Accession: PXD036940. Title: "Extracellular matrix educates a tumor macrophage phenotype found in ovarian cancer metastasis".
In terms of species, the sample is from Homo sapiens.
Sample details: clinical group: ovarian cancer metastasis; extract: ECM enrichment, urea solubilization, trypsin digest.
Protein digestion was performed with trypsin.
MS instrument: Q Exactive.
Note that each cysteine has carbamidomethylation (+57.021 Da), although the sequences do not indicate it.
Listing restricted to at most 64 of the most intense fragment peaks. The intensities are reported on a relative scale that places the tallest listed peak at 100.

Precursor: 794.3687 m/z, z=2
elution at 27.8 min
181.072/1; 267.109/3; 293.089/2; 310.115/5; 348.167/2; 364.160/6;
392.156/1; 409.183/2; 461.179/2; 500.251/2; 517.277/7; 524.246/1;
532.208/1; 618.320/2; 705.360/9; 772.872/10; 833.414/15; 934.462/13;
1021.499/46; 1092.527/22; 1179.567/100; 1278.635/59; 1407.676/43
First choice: (carb)-HEVSASTQSTPASSR
Posterior probability: 90%
Mods: carbamylation on the N-terminus; Theoretical neutral mass: 1586.7285 Da; Precursor mass error: -3.5 ppm; Explained intensity: 92%; Bond coverage: 10 of 14; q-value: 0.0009; Source protein: Spectrin beta chain, non-erythrocytic 1 (SPTBN1, Q01082); Location: 2311-2325; Protein's organism: Homo sapiens; Observed mass: 1586.723 Da
Peak annotations: b1 at 181.072, b2 at 310.115, b3 at 409.183, y5-NH3 at 500.251, y5 at 517.277, y6 at 618.320, y7 at 705.360, y8 at 833.414, y9 at 934.462, y10 at 1021.499, y11 at 1092.527, y12 at 1179.567, y13 at 1278.635, y14 at 1407.676